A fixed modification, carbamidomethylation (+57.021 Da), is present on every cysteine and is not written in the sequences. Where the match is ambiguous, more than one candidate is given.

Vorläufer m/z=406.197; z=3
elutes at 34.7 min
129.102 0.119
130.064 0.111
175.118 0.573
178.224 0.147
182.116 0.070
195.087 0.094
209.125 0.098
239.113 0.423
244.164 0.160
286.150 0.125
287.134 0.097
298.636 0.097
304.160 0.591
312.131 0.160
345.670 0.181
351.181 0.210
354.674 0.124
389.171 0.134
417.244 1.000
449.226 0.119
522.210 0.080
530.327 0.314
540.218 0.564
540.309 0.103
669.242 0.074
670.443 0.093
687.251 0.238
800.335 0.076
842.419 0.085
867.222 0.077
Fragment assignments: 175.12: y1 +R; 304.16: y2 +E; 417.24: y3 +L; 209.13: y3++; 530.33: y4 +L; 239.11: b2 +TH; 540.22: b4 +WD; 687.25: b5 +M(+15.99); 800.34: b6 +L; 286.15: y2-H2O; 287.13: y2-NH3; 522.21: b4-H2O; 669.24: b5-H2O
Assignment: THWDM(+15.99)LLER
Conf.: very high, 99%
Mods: oxidation on M5; Theoretical neutral mass: 1215.5706 Da; Share of listed intensity explained: 67%; Bonds covered: 6 of 8; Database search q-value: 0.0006; Protein's organism: Mycolicibacterium smegmatis; Stretches of unproven order: T1-H2, W3-D4

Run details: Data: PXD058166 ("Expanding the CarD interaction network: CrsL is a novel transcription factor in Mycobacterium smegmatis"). Origin (species): Mycolicibacterium smegmatis. The sample: material: cells; genotype: CarD-FLAG; treatment: anhydrotetracycline induction; dose: 1 ng/mL anhydrotetracycline; time: exponential phase (6 h); medium: Middlebrook 7H9 with 0.2% glycerol and 0.05% Tween 80; extract: anti-FLAG immunoprecipitation eluate. Digestion protease: trypsin. The fragmentation method was HCD, and the measurements were made on Orbitrap Fusion Lumos.